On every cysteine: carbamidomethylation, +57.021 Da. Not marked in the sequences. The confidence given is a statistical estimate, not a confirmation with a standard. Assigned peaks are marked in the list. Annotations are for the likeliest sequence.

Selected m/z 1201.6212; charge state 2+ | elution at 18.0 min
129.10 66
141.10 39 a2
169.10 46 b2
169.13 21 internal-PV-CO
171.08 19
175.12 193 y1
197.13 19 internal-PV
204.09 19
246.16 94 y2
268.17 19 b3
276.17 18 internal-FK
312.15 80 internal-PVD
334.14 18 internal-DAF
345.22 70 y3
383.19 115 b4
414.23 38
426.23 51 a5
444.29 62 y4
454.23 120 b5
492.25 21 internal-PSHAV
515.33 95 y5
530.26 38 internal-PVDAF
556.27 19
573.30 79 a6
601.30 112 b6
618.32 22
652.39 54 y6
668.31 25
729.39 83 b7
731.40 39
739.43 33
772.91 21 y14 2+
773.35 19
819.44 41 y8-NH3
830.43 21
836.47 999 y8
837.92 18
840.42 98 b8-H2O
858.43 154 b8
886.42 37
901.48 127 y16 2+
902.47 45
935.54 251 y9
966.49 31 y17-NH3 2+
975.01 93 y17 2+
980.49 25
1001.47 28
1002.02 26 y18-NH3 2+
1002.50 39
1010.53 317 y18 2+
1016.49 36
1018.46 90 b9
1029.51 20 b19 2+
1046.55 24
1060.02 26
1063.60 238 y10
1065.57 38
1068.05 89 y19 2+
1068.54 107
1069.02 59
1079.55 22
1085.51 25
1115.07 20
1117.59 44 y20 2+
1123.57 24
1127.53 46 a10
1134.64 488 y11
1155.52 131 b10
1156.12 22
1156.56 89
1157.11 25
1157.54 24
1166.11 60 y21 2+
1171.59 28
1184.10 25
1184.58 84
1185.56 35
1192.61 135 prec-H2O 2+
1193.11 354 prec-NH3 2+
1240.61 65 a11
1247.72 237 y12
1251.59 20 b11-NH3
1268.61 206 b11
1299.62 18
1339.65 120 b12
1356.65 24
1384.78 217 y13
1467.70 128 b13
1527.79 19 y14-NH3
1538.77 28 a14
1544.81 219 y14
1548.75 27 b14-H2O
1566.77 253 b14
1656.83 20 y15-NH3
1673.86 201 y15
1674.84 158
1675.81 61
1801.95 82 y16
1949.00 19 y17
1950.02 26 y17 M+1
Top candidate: APVDAFKECHLAQVPSHAVVAR - 0.99
PTMs: only the fixed ones
Monoisotopic mass: 2401.2325 Da
Precursor error: -1.9 ppm
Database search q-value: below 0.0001
Measured neutral mass: 2401.228 Da
Order taken from the database: P15-S16

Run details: The digestion used trypsin. Spectra from Orbitrap Exploris 480.